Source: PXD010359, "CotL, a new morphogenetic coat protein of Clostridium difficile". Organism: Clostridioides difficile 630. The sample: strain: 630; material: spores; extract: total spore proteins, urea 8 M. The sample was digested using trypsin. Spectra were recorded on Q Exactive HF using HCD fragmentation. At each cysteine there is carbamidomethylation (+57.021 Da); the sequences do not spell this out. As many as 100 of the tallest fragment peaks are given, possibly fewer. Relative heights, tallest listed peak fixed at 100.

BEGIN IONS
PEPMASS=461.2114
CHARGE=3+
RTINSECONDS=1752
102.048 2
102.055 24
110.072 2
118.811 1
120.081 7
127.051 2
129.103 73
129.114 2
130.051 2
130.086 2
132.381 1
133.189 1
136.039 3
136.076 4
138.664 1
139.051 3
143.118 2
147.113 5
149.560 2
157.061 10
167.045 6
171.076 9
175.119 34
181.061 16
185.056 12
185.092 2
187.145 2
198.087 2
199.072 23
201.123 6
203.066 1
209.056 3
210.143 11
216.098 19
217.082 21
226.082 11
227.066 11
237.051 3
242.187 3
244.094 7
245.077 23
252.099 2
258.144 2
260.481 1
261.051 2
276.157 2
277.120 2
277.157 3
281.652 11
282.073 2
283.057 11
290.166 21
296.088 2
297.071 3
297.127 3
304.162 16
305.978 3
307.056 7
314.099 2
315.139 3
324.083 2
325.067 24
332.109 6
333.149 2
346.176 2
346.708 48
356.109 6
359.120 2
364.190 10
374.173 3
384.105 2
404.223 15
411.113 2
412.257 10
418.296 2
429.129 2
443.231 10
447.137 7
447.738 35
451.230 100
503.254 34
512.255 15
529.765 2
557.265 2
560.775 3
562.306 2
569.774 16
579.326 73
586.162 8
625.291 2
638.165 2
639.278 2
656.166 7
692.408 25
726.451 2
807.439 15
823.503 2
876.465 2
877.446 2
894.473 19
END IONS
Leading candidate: NEDESDIKFER
Assignment confidence: almost certain
Precursor error: -2.4 ppm
Explained intensity: 67%
Backbone bonds with an ion: 9 of 10
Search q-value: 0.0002
Source protein: Anaerobic ribonucleoside triphosphate reductase (nrdD, Q18CJ6)
Location: 743-753
Species: Clostridioides difficile
Observed mass: 1380.612 Da
Ions assigned: 102.055 E immonium, 120.081 F immonium, 129.114 R immonium, 175.119 y1, 185.056 SD-H2O internal, 199.072 ES-H2O internal, 203.066 SD internal, 216.098 a2, 217.082 ES internal, 226.082 b2-H2O, 227.066 b2-NH3, 242.187 IK internal, 244.094 b2, 245.077 ED internal, 277.120 FE internal, 281.652 y4-NH3^2+, 290.166 y4^2+, 304.162 y2, 314.099 DES-H2O internal, 332.109 DES internal, 346.708 y5^2+, 359.120 b3, 404.223 y6^2+, 447.137 DESD internal, 447.738 y7^2+, 451.230 y3, 503.254 y8-H2O^2+, 512.255 y8^2+, 560.775 y9-H2O^2+, 562.306 y4-NH3, 569.774 y9^2+, 579.326 y4, 625.291 y10-H2O^2+, 692.408 y5, 807.439 y6, 876.465 y7-H2O, 877.446 y7-NH3, 894.473 y7